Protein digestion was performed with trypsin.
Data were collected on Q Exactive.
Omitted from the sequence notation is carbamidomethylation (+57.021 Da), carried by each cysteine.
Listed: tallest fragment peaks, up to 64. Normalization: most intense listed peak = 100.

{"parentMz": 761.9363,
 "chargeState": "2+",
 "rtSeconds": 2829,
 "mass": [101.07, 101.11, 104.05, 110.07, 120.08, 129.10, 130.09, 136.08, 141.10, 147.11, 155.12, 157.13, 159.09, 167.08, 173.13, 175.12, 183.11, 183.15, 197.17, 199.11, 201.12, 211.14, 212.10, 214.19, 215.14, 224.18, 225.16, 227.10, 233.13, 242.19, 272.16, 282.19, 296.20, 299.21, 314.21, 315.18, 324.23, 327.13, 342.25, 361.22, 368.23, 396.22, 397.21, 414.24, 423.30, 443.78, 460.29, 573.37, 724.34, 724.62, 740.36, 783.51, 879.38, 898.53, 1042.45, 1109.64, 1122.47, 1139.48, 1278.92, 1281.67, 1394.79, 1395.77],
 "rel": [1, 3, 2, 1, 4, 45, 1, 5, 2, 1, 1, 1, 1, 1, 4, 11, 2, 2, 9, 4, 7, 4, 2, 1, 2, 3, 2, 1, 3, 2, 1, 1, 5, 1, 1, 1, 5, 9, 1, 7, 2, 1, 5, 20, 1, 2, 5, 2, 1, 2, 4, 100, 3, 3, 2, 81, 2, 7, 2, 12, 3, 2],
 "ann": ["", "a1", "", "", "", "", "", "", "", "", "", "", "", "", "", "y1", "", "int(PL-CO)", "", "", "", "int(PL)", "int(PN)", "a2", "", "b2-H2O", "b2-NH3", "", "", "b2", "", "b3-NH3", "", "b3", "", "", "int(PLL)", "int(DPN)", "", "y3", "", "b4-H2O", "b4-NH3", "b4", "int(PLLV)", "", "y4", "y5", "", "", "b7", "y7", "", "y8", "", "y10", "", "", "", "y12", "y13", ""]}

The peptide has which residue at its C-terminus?
R = arginine.

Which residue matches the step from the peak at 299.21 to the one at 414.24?
The peaks are 115.03 apart, matching aspartate (D) with residue mass 115.03.

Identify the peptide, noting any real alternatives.
KLGDPNDPLLVSVR - 99%

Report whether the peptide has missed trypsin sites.
1, namely after K1.

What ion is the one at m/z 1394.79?
The signal at m/z 1394.79 corresponds to y13, namely the last 13 residues (LGDPNDPLLVSVR), charge 1+.

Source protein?
Pyruvate, phosphate dikinase (HMPREF9195_01459, A0AA87NQM2, Treponema medium), residues 85 to 98.